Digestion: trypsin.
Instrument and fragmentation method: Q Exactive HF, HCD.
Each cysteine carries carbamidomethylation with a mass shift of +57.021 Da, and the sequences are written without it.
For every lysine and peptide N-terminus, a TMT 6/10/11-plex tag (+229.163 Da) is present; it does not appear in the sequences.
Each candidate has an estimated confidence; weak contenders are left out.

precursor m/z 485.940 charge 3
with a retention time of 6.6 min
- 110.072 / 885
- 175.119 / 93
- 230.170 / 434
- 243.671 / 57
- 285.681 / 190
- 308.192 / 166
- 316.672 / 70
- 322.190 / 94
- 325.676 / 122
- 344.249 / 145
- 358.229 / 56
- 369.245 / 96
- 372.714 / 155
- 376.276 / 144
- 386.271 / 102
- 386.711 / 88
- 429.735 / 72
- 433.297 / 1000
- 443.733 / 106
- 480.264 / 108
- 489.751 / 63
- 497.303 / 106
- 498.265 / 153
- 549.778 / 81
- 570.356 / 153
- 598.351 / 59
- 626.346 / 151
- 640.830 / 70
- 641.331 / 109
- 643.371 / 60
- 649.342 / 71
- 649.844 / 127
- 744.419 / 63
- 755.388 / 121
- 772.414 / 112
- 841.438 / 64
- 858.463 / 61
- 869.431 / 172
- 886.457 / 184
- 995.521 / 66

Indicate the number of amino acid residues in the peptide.
8 residues long.

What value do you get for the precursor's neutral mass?
A neutral mass of 1454.798 Da follows from (m/z − 1.00728) × 3.

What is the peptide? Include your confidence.
RQEENHGK - 99%

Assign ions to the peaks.
| m/z | ion |
|---|---|
| 433.297 | y2+ |
| 110.072 | imm H |
| 230.170 | tag ion |
| 285.681 | y3++ |
| 886.457 | b5+ |
| 869.431 | b5-NH3+ |
| 570.356 | y3+ |
| 626.346 | b3-NH3+ |
| 376.276 | y1+ |
| 755.388 | b4-NH3+ |
| 772.414 | b4+ |
| 480.264 | p-NH3+++ |
| 443.733 | b5++ |
| 497.303 | b2-NH3+ |
| 386.271 | b1+ |
| 322.190 | b3++ |
| 386.711 | b4++ |
| 744.419 | a4+ |
| 858.463 | a5+ |
| 643.371 | b3+ |

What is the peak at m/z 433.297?
The peak at m/z 433.297 is the ion y2+, which here means the last 2 residues (GK), charge 1+.

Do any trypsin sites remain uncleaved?
1 altogether: after R1.

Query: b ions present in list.
b1, b3, b4 and b5.